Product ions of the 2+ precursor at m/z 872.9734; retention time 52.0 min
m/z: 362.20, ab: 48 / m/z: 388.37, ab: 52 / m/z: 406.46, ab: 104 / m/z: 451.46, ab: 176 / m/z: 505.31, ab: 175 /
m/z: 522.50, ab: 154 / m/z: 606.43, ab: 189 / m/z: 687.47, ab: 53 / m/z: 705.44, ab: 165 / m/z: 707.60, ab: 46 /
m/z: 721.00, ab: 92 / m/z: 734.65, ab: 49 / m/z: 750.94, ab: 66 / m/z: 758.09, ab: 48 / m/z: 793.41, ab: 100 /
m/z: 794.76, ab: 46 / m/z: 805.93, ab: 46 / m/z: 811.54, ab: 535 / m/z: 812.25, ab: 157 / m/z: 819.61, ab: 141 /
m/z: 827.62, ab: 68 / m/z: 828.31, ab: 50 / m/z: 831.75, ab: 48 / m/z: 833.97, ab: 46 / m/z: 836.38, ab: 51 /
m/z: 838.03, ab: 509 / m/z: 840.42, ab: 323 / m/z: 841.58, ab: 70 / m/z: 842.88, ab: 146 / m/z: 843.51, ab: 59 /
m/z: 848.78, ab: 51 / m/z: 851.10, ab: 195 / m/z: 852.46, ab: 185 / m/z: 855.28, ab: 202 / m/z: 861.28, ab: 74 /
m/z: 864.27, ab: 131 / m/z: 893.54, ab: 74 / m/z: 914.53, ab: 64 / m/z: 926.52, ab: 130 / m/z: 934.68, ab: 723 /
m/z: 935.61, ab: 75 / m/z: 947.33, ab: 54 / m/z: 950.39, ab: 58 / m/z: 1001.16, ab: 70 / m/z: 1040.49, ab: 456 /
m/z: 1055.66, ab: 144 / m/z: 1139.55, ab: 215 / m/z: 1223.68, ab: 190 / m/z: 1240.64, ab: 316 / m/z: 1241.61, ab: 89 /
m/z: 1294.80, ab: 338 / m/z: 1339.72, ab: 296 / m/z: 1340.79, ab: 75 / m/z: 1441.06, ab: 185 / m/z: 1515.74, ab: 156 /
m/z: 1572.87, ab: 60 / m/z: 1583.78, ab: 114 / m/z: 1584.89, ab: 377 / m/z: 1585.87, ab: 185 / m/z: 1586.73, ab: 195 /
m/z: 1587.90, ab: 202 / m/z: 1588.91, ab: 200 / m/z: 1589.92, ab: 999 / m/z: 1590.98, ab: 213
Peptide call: [TMTpro]-TVTVNDC[Carbamidomethyl]EAK[TMTpro] [firm]
Mods: a TMTpro tag on the N-terminus, carbamidomethylation on C7 and a TMTpro tag on K10
Formula: C61[13C]14H127N15[15N]4O25S
Calculated mass: 1743.9322 Da
Protein match: Sodium- and chloride-dependent GABA transporter 3 (Slc6a11, P31650)
Location: 601-610
Taxon: Mus musculus
Order not shown by the fragments: C7-E8
Fragment ions:
m/z 934.68: b6+
m/z 811.54: y4+
m/z 1040.49: y6+
m/z 1294.80: b9+
m/z 1240.64: y8+
m/z 1339.72: y9+
m/z 1139.55: y7+
m/z 1223.68: b8+
m/z 606.43: b3+
m/z 451.46: y1+
m/z 505.31: b2+
m/z 705.44: b4+
m/z 522.50: y2+
m/z 819.61: b5+
m/z 864.27: precursor-H2O++
m/z 926.52: y5+
m/z 406.46: b1+
m/z 793.41: y4-H2O+
m/z 1241.61: y8+ 13C
m/z 935.61: b6+ 13C
m/z 1340.79: y9+ 13C
m/z 687.47: b4-H2O+

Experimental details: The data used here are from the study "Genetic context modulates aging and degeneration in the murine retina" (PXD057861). In terms of species, the sample is from Mus musculus. Proteomics part of a multi-omics study of retinal aging across nine genetically diverse mouse strains (C57BL/6J, 129S1/SvImJ, NZO/HlLtJ, WSB/EiJ, CAST/EiJ, PWK/PhJ, NOD/ShiLtJ, A/J, BALB/cJ) at 4, 12 and 18+ months in both sexes. Retinal samples were randomized into TMTpro 16-plex multiplexes with a pooled carrier channel, so each run mixes strains and ages. Experimental condition: material: retina; mixed conditions: nine mouse strains at 4, 12 and 18 months, both sexes, plus pooled carrier channel. The protease here was trypsin. MS instrument: Orbitrap Eclipse | fragmentation: CID. Fragment m/z values are accurate only to about 0.5.